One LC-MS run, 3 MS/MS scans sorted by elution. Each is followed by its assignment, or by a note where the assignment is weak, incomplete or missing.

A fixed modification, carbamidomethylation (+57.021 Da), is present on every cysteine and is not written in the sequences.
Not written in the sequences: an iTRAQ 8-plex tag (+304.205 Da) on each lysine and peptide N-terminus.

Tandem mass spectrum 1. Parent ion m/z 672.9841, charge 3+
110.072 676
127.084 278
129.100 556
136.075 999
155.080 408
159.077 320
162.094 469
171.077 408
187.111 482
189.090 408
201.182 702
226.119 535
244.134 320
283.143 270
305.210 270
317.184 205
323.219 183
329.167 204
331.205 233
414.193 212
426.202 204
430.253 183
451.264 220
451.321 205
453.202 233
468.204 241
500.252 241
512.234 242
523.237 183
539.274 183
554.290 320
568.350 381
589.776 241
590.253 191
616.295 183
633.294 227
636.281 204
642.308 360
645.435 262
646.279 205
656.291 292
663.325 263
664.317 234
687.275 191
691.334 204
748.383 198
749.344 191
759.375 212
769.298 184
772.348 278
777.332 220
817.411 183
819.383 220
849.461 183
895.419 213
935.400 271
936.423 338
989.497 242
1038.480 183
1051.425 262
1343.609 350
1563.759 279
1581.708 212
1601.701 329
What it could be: unidentified

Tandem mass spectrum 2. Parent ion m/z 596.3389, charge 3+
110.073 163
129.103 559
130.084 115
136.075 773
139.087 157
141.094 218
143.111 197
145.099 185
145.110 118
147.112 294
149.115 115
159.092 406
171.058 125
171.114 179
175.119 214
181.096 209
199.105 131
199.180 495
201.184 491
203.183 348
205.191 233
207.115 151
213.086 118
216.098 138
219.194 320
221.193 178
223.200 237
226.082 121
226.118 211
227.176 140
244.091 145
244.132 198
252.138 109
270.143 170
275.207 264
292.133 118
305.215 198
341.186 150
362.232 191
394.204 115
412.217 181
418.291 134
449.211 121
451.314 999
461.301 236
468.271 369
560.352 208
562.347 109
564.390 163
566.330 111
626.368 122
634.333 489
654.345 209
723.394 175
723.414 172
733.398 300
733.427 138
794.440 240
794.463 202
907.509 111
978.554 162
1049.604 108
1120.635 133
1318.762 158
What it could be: not identified

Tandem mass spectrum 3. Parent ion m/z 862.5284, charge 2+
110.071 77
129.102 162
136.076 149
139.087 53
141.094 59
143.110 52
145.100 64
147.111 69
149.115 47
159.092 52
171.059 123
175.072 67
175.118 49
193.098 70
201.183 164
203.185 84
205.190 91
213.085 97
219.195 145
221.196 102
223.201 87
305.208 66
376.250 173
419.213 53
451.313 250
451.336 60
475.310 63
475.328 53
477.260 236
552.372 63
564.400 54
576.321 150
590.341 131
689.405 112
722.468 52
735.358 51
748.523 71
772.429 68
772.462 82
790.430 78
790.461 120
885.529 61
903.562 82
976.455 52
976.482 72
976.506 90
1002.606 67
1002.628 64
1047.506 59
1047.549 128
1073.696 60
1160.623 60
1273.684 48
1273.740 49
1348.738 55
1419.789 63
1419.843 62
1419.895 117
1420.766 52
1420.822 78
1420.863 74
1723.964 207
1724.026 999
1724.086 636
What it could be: no confident match

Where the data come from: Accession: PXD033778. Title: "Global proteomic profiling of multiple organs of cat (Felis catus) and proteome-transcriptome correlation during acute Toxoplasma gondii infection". Derived from Felis catus. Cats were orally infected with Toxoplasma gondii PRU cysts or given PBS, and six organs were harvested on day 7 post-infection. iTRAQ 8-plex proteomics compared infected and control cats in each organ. Recorded for this sample: time: 7 days post-infection. The sample was digested using trypsin. Instrument | TripleTOF 5600.